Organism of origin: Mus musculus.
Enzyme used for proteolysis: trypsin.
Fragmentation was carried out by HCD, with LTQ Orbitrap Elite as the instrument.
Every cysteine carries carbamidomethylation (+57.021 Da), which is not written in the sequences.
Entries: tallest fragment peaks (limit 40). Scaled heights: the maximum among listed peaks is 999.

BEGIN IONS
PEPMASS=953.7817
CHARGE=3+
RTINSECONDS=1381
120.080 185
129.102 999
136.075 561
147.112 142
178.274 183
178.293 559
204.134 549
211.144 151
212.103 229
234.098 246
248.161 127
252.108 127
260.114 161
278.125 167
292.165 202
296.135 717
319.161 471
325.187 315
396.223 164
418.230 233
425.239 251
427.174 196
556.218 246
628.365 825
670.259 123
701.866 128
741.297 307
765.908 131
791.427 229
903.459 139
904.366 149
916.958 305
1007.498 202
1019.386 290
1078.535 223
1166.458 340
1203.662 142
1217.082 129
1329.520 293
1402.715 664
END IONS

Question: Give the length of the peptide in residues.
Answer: Residues: 25.

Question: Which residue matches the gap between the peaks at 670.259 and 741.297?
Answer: Taking the difference yields 71.038, in agreement with alanine (A), residue mass 71.037.

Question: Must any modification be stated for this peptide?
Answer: No, nothing to report.

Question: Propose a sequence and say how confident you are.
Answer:
- GTHMENAYDFYKPNLASEYPLVDGK (firm, 99%)

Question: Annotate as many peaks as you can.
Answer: imm F = 120.080, y1-18 = 129.102, imm Y = 136.075, y1 = 147.112, y2 = 204.134, int(PL) = 211.144, int(PN) = 212.103, b3-18 = 278.125, int(YK) = 292.165, b3 = 296.135, y3 = 319.161, int(PNL) = 325.187, y7^2 = 396.223, y4 = 418.230, int(PLVD) = 425.239, b4 = 427.174, b5 = 556.218, y6 = 628.365, b6 = 670.259, y13^2 = 701.866, b7 = 741.297, y14^2 = 765.908, y7 = 791.427, b8 = 904.366, y9 = 1007.498, b9 = 1019.386, y10 = 1078.535, b10 = 1166.458, y21^2 = 1217.082, b11 = 1329.520, y13 = 1402.715

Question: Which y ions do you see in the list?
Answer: y1, y2, y3, y4, y6, y7, y9, y10, y13, y14 and y21.

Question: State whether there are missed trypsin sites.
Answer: No, none.

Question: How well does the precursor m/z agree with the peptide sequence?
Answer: A theoretical m/z of 953.7813 puts the error at +0.4 ppm.

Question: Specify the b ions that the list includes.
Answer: b3, b4, b5, b6, b7, b8, b9, b10 and b11.